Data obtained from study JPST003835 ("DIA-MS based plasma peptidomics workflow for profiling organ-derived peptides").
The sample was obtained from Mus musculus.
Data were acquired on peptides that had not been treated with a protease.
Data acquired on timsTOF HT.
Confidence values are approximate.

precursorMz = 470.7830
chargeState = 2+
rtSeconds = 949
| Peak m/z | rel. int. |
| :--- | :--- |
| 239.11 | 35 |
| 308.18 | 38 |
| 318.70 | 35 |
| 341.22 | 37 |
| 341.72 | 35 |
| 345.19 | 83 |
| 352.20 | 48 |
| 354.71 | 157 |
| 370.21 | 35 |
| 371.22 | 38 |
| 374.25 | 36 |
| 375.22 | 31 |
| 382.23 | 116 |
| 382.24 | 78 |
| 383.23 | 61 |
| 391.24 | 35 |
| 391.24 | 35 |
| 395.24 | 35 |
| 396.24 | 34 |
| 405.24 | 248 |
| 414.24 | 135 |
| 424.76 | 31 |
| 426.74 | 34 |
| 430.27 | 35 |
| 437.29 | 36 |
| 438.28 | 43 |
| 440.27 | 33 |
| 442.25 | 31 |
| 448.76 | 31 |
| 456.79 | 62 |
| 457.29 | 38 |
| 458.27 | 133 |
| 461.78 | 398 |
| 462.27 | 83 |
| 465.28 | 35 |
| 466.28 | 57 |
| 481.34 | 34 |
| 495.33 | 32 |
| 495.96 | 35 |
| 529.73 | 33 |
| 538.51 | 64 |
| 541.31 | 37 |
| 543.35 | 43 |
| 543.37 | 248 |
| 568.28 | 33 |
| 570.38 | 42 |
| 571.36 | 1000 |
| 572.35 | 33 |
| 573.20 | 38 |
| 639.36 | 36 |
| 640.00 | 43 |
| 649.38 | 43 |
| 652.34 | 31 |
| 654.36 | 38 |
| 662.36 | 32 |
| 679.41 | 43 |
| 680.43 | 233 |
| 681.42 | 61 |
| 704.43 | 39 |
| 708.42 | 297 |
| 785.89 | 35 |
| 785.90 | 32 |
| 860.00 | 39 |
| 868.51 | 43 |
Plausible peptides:
1. SRTIIHTL [secure]
Chemical formula: C41H73N13O12
Monoisotopic mass: 939.5502 Da
Mass error: +1.4 ppm
Cleavages seen: 5 of 7
Source protein: Large ribosomal subunit protein uL22m (Mrpl22, Q8BU88)
Position in protein: 199-206
Organism: Mus musculus
Measured neutral mass: 939.551 Da
Order not shown by the fragments: S1-T3
Peak identities: 370.21 y3 +HTL; 345.19 b3 +SRT; 458.27 b4 +I; 571.36 b5 +I; 708.42 b6 +H; 354.71 b6(2+); 405.24 b7(2+) +T; 352.20 y3-H2O; 465.28 y4-H2O; 679.41 y6-H2O; 440.27 b4-H2O; 396.24 b7-H2O(2+); 543.37 a5; 680.43 a6; 461.78 precursor-H2O(2+); 462.27 precursor-NH3(2+); 239.11 internal HT